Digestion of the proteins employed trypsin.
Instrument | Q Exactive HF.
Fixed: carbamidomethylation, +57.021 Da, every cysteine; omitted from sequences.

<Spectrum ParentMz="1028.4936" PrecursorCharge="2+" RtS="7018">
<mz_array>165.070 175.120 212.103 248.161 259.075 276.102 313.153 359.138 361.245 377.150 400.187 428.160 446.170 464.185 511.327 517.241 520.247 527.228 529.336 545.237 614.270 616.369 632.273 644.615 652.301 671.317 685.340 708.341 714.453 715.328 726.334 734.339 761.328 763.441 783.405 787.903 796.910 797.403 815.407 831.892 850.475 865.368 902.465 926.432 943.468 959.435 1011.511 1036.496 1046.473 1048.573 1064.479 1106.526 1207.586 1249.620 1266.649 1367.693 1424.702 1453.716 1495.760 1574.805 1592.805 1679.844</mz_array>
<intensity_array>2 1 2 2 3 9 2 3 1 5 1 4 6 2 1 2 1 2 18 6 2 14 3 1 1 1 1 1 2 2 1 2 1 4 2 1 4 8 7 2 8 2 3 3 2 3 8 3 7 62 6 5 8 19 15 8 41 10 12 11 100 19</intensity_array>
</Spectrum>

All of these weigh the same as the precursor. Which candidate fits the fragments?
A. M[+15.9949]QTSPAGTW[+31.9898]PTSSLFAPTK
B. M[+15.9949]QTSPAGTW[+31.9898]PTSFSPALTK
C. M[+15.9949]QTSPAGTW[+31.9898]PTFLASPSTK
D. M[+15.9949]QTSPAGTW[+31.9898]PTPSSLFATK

Pick B, M[+15.9949]QTSPAGTW[+31.9898]PTSFSPALTK.

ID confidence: good, 90%
Peak labels: 248.161 = y2; 361.245 = y3; 529.336 = y5; 616.369 = y6; 763.441 = y7; 850.475 = y8; 1048.573 = y10; 1266.649 = y11; 1367.693 = y12; 1424.702 = y13; 1495.760 = y14; 1592.805 = y15; 796.910 = y15(2+); 1679.844 = y16; 276.102 = b2; 377.150 = b3; 464.185 = b4; 632.273 = b6; 511.327 = y5-18; 1249.620 = y11-17; 1574.805 = y15-18; 787.903 = y15-18(2+); 831.892 = y16-17(2+); 212.103 = b2-64; 259.075 = b2-17; 313.153 = b3-64; 359.138 = b3-18; 400.187 = b4-64; 446.170 = b4-18; 614.270 = b6-18; 545.237 = int(PAGTW[+31.9898])